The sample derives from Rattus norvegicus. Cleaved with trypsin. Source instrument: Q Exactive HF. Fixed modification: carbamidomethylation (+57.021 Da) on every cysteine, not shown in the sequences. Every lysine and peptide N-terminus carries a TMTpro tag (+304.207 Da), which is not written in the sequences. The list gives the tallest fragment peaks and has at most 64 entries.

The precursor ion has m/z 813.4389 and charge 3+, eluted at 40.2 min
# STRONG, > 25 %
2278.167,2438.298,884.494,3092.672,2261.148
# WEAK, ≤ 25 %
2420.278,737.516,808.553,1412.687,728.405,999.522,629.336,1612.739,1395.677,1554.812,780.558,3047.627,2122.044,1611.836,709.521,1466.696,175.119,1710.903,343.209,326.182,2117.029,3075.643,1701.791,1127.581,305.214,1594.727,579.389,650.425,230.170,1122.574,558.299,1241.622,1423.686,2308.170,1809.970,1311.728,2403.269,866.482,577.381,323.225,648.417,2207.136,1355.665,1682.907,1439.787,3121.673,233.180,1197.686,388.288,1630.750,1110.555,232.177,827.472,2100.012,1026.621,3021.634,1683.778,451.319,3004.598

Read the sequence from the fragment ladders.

Precursor m/z 813.4389 at 3+ works out to 2437.295 Da neutral mass.

Start at 19.018 (water plus a proton) and follow the y series from the C-terminus:
y1 175.119: +156.101 = R
y3 343.209: +168.090 = a gap that fits A + P (order open)
y5 558.299: +215.090 = a gap that fits N + T, or Q + S (order open)
y6 629.336: +71.037 = A
y7 728.405: +99.069 = V
y8 827.472: +99.067 = V
y9 884.494: +57.022 = G
y10 999.522: +115.028 = D
y11 1127.581: +128.059 = Q
y12 1241.622: +114.041 = N
y13 1355.665: +114.043 = N
y14 1412.687: +57.022 = G
y 1630.750: +218.063 = a gap that fits A + M(+15.99), or M + S (order open)
y 1701.791: +71.041 = A
Delta (MH+ - last y): 736.51 = K(+304.21) with the terminal +304.21

b ions read from the N-terminal end; the starting point is a proton (1.007):
b1 737.516: +736.509 = K(+304.21) with the terminal +304.21
b2 808.553: +71.037 = A
b 1026.621: +218.068 = a gap that fits A + M(+15.99), or M + S (order open)
b 1197.686: +171.065 = a gap that fits G + N (order open)
b 1311.728: +114.042 = N
b 1439.787: +128.059 = Q
b 1554.812: +115.025 = D
b 1611.836: +57.024 = G
b 1710.903: +99.067 = V
b 1809.970: +99.067 = V

These steps get as far as KA(218.068 Da)GNNQDGVVA(215.090 Da)(168.090 Da)R, leaving the gaps open.

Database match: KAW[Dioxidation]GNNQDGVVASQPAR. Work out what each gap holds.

218.068 = W[Dioxidation] (calculated 218.069)
215.090 = SQ (calculated 215.091)
168.090 = PA (calculated 168.090)
Total: 2437.296 Da calculated, 2437.295 Da from the precursor.

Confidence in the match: 0.90
Matched peaks:
m/z 175.119: y1+
m/z 343.209: y3+
m/z 558.299: y5+
m/z 629.336: y6+
m/z 728.405: y7+
m/z 827.472: y8+
m/z 884.494: y9+
m/z 999.522: y10+
m/z 1127.581: y11+
m/z 1241.622: y12+
m/z 1355.665: y13+
m/z 1412.687: y14+
m/z 1630.750: y15+
m/z 1701.791: y16+
m/z 737.516: b1+
m/z 808.553: b2+
m/z 1026.621: b3+
m/z 1197.686: b5+
m/z 1311.728: b6+
m/z 1439.787: b7+
m/z 1554.812: b8+
m/z 1611.836: b9+
m/z 1710.903: b10+
m/z 1809.970: b11+
m/z 326.182: y3-NH3+
m/z 866.482: y9-H2O+
m/z 1110.555: y11-NH3+
m/z 1612.739: y15-H2O+
m/z 1683.778: y16-H2O+
m/z 709.521: a1+
m/z 780.558: a2+
m/z 1682.907: a10+
m/z 2438.298: p+
m/z 305.214: tag ion